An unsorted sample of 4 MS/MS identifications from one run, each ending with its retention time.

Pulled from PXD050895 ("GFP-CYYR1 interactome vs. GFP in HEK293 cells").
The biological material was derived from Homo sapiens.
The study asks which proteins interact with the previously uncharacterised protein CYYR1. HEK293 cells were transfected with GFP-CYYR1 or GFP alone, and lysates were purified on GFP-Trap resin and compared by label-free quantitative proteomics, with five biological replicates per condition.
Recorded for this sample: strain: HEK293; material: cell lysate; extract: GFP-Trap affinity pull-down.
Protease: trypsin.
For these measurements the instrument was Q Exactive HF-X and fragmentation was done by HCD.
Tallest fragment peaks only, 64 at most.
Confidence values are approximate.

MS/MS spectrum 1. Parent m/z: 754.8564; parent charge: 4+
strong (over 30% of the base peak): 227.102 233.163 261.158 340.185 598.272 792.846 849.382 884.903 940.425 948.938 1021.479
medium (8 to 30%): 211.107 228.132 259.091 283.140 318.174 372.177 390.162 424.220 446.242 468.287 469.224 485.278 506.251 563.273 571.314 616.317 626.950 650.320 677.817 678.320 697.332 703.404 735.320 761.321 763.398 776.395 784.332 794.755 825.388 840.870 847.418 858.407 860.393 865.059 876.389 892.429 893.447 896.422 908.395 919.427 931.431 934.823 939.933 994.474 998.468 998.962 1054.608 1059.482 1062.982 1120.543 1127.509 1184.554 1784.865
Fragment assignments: 318.174 [y3+ +GKN], 506.251 [y5+ +ST], 563.273 [y6+ +G], 677.817 [y14++], 735.320 [y15++ +D], 792.846 [y16++ +D], 849.382 [y17++ +L], 884.903 [y18++ +A], 948.938 [y19++ +Q], 998.468 [y20++ +V], 1062.982 [y21++ +E], 1127.509 [y22++ +E], 865.059 [y25+++ +PEI], 919.427 [y26+++ +Y], 261.158 [b2+ +IF], 424.220 [b3+ +Y], 650.320 [b5+ +PE], 763.398 [b6+ +I], 892.429 [b7+ +E], 1021.479 [b8+ +E], 1120.543 [b9+ +V], 784.332 [y16-NH3++], 840.870 [y17-NH3++], 876.389 [y18-NH3++], 939.933 [y19-H2O++], 940.425 [y19-NH3++], 233.163 [a2+], 227.102 [internal-PE], 228.132 [internal-VQ], 259.091 [internal-EE], 340.185 [internal-PEI], 372.177 [internal-EIE], 390.162 [internal-YPE], 469.224 [internal-PEIE], 598.272 [internal-PEIEE], 697.332 [internal-PEIEEV], 678.320 [y14++ iso1], 998.962 [y20++ iso1]
Proposed sequence: IFYPEIEEVQALDDTERGSGGFGSTGKN
How sure: 99%
RT (min): 75.7

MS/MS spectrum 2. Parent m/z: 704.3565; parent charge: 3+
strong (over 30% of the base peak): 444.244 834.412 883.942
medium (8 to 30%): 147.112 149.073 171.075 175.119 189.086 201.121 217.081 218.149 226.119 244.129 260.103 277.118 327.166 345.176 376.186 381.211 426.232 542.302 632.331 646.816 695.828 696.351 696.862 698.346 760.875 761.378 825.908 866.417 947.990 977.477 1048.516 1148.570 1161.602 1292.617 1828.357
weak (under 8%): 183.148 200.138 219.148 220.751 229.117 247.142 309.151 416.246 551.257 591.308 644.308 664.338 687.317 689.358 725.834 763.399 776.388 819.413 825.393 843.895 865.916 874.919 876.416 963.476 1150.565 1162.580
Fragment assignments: 147.112 [y1+ +K], 218.149 [y2+ +A], 381.211 [y3+ +Y], 876.416 [y7+], 977.477 [y8+ +T], 1048.516 [y9+ +A], 1161.602 [y10+ +L], 1292.617 [y11+ +M], 646.816 [y11++], 696.351 [y12++ +V], 760.875 [y13++ +E], 834.412 [y14++ +F], 883.942 [y15++ +V], 947.990 [y16++ +K], 632.331 [y16+++], 217.081 [b2+ +TD], 345.176 [b3+ +K], 444.244 [b4+ +V], 591.308 [b5+ +F], 819.413 [b7+ +EV], 865.916 [b15++], 200.138 [y2-H2O+], 201.121 [y2-NH3+], 825.393 [y14-H2O++], 825.908 [y14-NH3++], 327.166 [b3-H2O+], 426.232 [b4-H2O+], 189.086 [a2+], 416.246 [a4+], 698.346 [precursor-H2O+++], 219.148 [internal-VF-CO], 229.117 [internal-EV], 244.129 [internal-DK], 247.142 [internal-VF], 277.118 [internal-FE], 376.186 [internal-VFE], 761.378 [y13++ iso1], 866.417 [b15++ iso1]
Proposed sequence: TDKVFEVMLATDRSHYAK
How sure: 99%
RT (min): 47.6

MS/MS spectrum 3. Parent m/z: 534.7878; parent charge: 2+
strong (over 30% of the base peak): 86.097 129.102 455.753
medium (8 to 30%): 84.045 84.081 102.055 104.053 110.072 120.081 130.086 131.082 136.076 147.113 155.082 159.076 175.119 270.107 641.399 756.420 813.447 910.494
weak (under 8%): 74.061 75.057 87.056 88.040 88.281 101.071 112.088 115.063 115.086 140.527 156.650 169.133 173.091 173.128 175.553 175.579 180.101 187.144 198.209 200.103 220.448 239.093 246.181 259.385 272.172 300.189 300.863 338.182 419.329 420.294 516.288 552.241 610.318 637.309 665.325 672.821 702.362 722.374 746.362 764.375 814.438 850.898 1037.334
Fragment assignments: 147.113 [y1+ +K], 246.181 [y2+ +V], 641.399 [y6+], 756.420 [y7+ +D], 813.447 [y8+ +G], 910.494 [y9+ +P], 455.753 [y9++], 159.076 [b2+ +SA], 129.102 [y1-H2O+], 130.086 [y1-NH3+], 131.082 [a2+], 155.082 [internal-PG], 270.107 [internal-PGD], 552.241 [internal-PGDPNA], 84.081 [imm(K-NH3)], 86.097 [imm(L/I)], 87.056 [imm(N)], 88.040 [imm(D)]
Proposed sequence: SAPGDPNALVK
How sure: 99%
RT (min): 34.9

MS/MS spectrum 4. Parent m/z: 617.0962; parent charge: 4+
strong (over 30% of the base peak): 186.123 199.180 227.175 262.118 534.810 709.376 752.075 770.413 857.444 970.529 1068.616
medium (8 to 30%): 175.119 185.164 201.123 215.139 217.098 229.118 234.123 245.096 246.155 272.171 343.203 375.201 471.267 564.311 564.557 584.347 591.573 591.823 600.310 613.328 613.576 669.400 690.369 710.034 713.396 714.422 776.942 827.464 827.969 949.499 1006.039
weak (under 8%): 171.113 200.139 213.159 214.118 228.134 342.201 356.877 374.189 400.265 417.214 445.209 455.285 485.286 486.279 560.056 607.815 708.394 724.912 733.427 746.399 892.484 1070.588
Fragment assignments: 175.119 [y1+ +R], 272.171 [y2+ +P], 400.265 [y3+ +K], 714.422 [y6+ +TNV], 486.279 [y8++ +EK], 1068.616 [y9+ +P], 534.810 [y9++], 356.877 [y9+++], 584.347 [y10++ +V], 669.400 [y12++ +GL], 733.427 [y13++ +Q], 776.942 [y14++ +S], 827.464 [y15++ +T], 949.499 [y17++ +DE], 1006.039 [y18++ +L], 227.175 [b2+ +IL], 455.285 [b4+ +VE], 724.912 [y13-NH3++], 199.180 [a2+], 342.201 [internal-LVE], 827.969 [y15++ iso1]
Proposed sequence: ILVELDETSQGLVPEKTNVKPR
How sure: 99%
RT (min): 56.0